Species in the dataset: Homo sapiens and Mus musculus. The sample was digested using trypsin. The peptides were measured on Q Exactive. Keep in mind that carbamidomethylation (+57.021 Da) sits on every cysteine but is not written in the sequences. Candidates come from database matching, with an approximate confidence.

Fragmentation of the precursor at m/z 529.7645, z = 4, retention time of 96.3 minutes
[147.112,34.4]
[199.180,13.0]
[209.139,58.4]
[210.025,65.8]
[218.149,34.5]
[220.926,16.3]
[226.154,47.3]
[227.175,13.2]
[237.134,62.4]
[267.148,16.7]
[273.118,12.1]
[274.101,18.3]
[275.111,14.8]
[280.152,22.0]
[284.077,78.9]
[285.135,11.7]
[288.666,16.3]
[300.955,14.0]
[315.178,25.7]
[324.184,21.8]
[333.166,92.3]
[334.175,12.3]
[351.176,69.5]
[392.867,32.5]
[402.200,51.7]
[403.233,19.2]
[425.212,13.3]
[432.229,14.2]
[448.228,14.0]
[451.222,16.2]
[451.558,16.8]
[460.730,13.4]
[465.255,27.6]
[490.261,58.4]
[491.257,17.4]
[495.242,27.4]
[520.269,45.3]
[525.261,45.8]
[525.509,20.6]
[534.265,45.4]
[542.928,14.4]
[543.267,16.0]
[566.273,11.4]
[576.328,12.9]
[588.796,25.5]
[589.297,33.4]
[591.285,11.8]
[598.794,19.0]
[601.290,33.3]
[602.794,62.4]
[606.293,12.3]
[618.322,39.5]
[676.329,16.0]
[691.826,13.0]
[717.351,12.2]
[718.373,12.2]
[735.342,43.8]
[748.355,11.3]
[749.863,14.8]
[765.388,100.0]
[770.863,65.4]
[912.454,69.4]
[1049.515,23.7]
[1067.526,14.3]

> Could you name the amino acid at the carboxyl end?
Lysine, i.e. K.

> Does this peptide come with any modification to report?
No, there is none to report.

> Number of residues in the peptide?
It contains 19 residues.

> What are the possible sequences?
#1 HVNPKASDAFHFFQSGQAK (0.99)

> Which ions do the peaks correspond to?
[(765.388, "y7"), (333.166, "b3-H2O"), (351.176, "b3"), (912.454, "y8"), (770.863, "y14++"), (237.134, "b2"), (602.794, "b11++"), (490.261, "y5"), (209.139, "a2"), (402.200, "b11+++"), (226.154, "internal-PK"), (525.261, "y9++"), (534.265, "b10++"), (735.342, "y13++"), (618.322, "y6"), (218.149, "y2"), (147.112, "y1"), (589.297, "y16+++"), (601.290, "y6-NH3"), (315.178, "b6-H2O++"), (1049.515, "y9"), (280.152, "b5-NH3++"), (324.184, "b6++"), (525.509, "p-NH3++++"), (403.233, "y4"), (598.794, "y10++"), (274.101, "internal-ASD"), (451.558, "b12+++ isotope"), (288.666, "b5++"), (451.222, "b12+++"), (543.267, "b14+++ isotope"), (676.329, "b12++"), (749.863, "b13++"), (542.928, "b14+++"), (1067.526, "b10"), (448.228, "b4"), (460.730, "b9++"), (425.212, "b8++"), (691.826, "y12++"), (576.328, "b5"), (273.118, "internal-QSG"), (285.135, "internal-FH"), (748.355, "y7-NH3")]

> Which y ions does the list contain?
y1, y2, y4, y5, y6, y7, y8, y9, y10, y12, y13, y14 and y16.

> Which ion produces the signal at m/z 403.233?
m/z 403.233 is due to y4, that is, the last 4 residues (GQAK), charge 1+.